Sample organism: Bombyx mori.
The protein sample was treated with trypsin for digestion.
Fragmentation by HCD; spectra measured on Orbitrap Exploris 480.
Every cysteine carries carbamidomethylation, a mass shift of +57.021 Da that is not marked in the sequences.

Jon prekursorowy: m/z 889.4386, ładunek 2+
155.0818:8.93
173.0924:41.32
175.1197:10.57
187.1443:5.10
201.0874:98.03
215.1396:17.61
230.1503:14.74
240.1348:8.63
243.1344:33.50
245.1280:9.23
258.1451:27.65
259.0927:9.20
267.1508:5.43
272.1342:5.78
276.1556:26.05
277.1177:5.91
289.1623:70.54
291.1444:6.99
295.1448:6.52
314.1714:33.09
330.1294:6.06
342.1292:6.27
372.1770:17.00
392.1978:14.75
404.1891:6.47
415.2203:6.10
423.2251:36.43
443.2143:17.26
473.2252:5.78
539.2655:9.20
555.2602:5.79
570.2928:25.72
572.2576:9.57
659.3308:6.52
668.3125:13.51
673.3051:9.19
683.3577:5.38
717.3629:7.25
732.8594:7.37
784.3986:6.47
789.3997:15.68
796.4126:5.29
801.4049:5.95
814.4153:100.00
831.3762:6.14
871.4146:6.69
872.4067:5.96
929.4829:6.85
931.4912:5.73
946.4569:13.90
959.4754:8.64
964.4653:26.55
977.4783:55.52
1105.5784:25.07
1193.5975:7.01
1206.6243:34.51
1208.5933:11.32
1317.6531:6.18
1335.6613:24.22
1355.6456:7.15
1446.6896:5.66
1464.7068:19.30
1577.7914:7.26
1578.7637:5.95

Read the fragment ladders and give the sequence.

The precursor sits at m/z 889.4386 with charge 2+, so the neutral mass is 1776.863 Da.

y series, C-terminal end first, starting from the mass of water plus a proton (19.018):
y2 276.1556: +257.1378 = possibly E + K, or R + T (order not shown)
y3 423.2251: +147.0695 = F
y4 570.2928: +147.0677 = F
y5 717.3629: +147.0701 = F
y6 814.4153: +97.0524 = P
y7 977.4783: +163.0630 = Y
y8 1105.5784: +128.1001 = K
y9 1206.6243: +101.0459 = T
y10 1335.6613: +129.0370 = E
y11 1464.7068: +129.0455 = E
y12 1577.7914: +113.0846 = L/I
Spacing between the final y ion and MH+: 200.08 = possibly A + E (order not shown)

Start at 1.007 (a proton) and follow the b series from the N-terminus:
b2 201.0874: +200.0801 = possibly A + E (order not shown)
b3 314.1714: +113.0840 = L/I
b4 443.2143: +129.0429 = E
b5 572.2576: +129.0433 = E
b6 673.3051: +101.0475 = T
b7 801.4049: +128.0998 = K
b8 964.4653: +163.0604 = Y
b10 1208.5933: +244.1280 = possibly F + P, or L/I + M (order not shown)
b11 1355.6456: +147.0523 = F
Final b -> MH+ less water: 404.21 = a gap, left open

So far the sequence reads {200.0801}LEETKYPFFF{257.1378}, with masses in place of the unread parts. Leu and Ile weigh the same, so both are written L.

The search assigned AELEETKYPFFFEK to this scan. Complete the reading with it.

200.0801 = AE (calculated 200.080)
257.1378 = EK (calculated 257.138)
Whole peptide: calculated 1776.861 Da, measured 1776.863.

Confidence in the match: 99%
Fragment annotation: 814.4153 y6+ | 201.0874 b2+ | 977.4783 y7+ | 173.0924 a2+ | 423.2251 y3+ | 1206.6243 y9+ | 243.1344 internal EL | 314.1714 b3+ | 258.1451 y2-H2O+ | 964.4653 b8+ | 276.1556 y2+ | 570.2928 y4+ | 1105.5784 y8+ | 1335.6613 y10+ | 1464.7068 y11+ | 215.1396 internal EL-CO | 443.2143 b4+ | 372.1770 internal ELE | 789.3997 y12++ | 392.1978 b7-H2O++ | 230.1503 internal TK | 946.4569 b8-H2O+ | 668.3125 internal PFFFE | 1208.5933 b10+ | 572.2576 b5+ | 245.1280 internal PF | 539.2655 internal PFFF | 259.0927 internal EE | 673.3051 b6+ | 959.4754 y7-H2O+ | 732.8594 y11++ | 1577.7914 y12+ | 717.3629 y5+ | 1355.6456 b11+ | 659.3308 y10-H2O++ | 295.1448 internal FF | 1317.6531 y10-H2O+ | 415.2203 a4+ | 801.4049 b7+ | 277.1177 internal FE | 555.2602 internal YPFF | 473.2252 internal LEET | 1446.6896 y11-H2O+ | 267.1508 internal FF-CO